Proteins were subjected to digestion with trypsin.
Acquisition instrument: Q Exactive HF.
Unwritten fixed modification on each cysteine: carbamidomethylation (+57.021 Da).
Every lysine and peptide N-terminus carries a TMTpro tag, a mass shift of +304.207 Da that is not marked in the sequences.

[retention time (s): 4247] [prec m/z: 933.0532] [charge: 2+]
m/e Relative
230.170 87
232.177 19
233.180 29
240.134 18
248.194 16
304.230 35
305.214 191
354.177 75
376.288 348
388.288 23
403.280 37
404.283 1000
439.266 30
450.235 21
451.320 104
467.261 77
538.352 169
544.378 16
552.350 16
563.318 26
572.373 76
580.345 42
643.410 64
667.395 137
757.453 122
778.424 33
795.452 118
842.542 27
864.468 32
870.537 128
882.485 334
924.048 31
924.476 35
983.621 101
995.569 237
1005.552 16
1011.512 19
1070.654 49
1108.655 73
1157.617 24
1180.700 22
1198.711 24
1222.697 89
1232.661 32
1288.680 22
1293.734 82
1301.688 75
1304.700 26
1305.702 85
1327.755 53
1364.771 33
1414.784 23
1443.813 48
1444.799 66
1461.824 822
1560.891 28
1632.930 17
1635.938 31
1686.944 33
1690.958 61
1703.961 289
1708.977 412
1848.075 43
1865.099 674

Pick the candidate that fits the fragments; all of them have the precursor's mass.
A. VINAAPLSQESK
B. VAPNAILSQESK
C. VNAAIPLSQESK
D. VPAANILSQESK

D - VPAANILSQESK. How many b and y ions does each candidate match? 14 for A, 18 for B, 14 for C and 21 for D.

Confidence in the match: confident, 99%
Peaks accounted for: y1 451.32, y2 538.35, y3 667.40, y4 795.45, y5 882.49, y6 995.57, y7 1108.66, y8 1222.70, y9 1293.73, y10 1364.77, y11 1461.82, b1 404.28, b3 572.37, b4 643.41, b5 757.45, b6 870.54, b7 983.62, b8 1070.65, b9 1198.71, b10 1327.76, b11 1414.78, y4-17 778.42, y5-18 864.47, y11-18 1443.81, y11-17 1444.80, b9-18 1180.70, a1 376.29, a3 544.38, a6 842.54, precursor-18(2+) 924.05, precursor 1865.10, PAA internal 240.13, PAAN internal 354.18, PAANI internal 467.26, PAANIL internal 580.35, whole tag 305.21